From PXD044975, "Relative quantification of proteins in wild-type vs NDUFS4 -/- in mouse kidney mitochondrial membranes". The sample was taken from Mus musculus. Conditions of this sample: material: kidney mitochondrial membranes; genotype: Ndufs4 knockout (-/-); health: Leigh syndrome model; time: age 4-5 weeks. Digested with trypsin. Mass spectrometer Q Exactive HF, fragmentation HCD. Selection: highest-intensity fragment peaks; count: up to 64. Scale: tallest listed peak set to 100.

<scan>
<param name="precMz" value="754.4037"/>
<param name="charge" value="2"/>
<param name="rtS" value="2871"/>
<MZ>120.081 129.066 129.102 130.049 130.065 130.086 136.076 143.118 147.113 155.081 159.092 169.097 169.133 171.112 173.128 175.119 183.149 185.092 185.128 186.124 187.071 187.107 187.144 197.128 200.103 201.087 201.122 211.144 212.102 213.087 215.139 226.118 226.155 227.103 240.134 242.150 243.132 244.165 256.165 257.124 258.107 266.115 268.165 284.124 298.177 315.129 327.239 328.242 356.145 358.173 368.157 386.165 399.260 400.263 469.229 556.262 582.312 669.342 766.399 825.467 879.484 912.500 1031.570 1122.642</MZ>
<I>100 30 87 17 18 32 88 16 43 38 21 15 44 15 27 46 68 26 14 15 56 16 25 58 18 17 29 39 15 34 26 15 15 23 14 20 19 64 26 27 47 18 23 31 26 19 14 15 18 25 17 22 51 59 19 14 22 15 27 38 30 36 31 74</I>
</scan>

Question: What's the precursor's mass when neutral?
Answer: 1506.793 Da, found by subtracting 1.00728 from the m/z and multiplying the difference by 2.

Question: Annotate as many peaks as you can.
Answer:
129.066 → b2
129.102 → y1-H2O
130.086 → y1-NH3
147.113 → y1
200.103 → b3
226.155 → y2-H2O
244.165 → y2
257.124 → b4
358.173 → a5
368.157 → b5-H2O
386.165 → b5
825.467 → y7
912.500 → y8
1122.642 → y10

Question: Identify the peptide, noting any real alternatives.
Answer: AGAGEPLSPEELLPK (very high, 99%)

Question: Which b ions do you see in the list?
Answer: b2, b3, b4 and b5.

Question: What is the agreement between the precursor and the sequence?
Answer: Expected m/z 754.4038; deviation -0.1 ppm.